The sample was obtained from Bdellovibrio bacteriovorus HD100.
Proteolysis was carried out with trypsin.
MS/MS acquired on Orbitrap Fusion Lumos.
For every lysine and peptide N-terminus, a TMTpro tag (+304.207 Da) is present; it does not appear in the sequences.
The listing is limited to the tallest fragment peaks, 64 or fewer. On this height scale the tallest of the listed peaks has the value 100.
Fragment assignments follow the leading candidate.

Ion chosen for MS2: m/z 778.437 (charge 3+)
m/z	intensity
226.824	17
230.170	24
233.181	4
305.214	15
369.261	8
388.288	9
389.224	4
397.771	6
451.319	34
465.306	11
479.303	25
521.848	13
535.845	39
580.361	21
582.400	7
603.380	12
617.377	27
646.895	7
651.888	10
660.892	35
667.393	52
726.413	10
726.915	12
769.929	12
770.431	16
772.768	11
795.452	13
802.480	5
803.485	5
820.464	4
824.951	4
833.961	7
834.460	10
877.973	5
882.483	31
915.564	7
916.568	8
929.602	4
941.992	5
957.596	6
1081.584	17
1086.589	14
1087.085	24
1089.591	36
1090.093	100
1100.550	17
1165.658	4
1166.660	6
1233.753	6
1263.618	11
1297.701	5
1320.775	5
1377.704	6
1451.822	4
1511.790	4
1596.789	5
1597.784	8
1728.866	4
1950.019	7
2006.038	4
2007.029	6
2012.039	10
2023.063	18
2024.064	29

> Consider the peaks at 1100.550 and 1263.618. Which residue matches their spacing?
They sit 163.068 apart, and that matches tyrosine (Y) (residue mass 163.063).

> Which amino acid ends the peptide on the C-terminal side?
Lysine (K)

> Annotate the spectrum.
305.214 (tag ion), 369.261 (b1++), 389.224 (y4-H2O++), 397.771 (b2++), 451.319 (y1), 479.303 (b3++), 535.845 (b4++), 580.361 (y2), 617.377 (b5++), 651.888 (b6-H2O++), 660.892 (b6++), 667.393 (y3), 726.413 (b7++), 726.915 (b7++ 13C), 769.929 (b8++), 770.431 (b8++ 13C), 772.768 (precursor-NH3+++), 795.452 (y4), 824.951 (b9-H2O++), 833.961 (b9++), 834.460 (b9++ 13C), 882.483 (y5), 929.602 (a3), 941.992 (b11++), 957.596 (b3), 1100.550 (y7), 1233.753 (b5), 1263.618 (y8), 1320.775 (b6), 1451.822 (b7), 1596.789 (y11), 1597.784 (y11 13C)

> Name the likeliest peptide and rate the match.
KGYLYSMSQSEK
Est. probability: 0.99

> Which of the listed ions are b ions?
b1, b2, b3, b4, b5, b6, b7, b8, b9 and b11.

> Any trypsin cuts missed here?
1 found, after K1.

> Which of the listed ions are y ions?
y1, y2, y3, y4, y5, y7, y8 and y11.

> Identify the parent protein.
Poxvirus G6 (Bd3605, Q6MHE4), residues 304 to 315.